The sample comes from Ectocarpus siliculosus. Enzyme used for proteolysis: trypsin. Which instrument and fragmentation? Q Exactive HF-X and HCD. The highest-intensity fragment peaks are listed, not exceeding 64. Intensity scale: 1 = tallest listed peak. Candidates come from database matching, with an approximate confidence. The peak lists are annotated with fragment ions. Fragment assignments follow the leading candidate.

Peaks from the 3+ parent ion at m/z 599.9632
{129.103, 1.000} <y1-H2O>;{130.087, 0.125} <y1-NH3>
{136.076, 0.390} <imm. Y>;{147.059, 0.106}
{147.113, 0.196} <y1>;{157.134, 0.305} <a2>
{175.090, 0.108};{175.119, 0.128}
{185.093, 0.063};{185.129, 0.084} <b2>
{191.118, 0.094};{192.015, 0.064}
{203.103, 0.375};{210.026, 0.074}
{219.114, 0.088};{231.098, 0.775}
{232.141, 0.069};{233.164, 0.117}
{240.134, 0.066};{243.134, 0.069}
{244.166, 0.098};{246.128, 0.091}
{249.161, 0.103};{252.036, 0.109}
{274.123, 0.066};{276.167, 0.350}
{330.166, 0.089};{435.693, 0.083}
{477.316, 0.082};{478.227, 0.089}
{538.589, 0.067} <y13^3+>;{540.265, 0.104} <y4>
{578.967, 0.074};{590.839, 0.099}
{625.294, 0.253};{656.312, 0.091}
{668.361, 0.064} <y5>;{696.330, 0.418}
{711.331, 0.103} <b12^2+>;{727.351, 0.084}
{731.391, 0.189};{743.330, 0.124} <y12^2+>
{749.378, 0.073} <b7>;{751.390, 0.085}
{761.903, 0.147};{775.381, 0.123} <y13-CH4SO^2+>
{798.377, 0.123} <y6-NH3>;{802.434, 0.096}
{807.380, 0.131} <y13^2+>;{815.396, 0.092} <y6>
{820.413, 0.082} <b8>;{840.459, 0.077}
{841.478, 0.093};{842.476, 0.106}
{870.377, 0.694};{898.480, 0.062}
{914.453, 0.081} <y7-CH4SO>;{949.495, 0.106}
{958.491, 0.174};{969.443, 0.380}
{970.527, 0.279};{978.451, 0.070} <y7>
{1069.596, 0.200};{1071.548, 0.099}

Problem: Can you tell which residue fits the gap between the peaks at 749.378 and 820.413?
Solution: Spacing 71.035 -> alanine (A), residue mass 71.037.

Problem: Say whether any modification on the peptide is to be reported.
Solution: Yes, the following: oxidation on M10.

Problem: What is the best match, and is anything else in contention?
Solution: ALKDSYAAYM[+15.9949]KYTEK
Assignment confidence: confident
Lower-ranked matches: none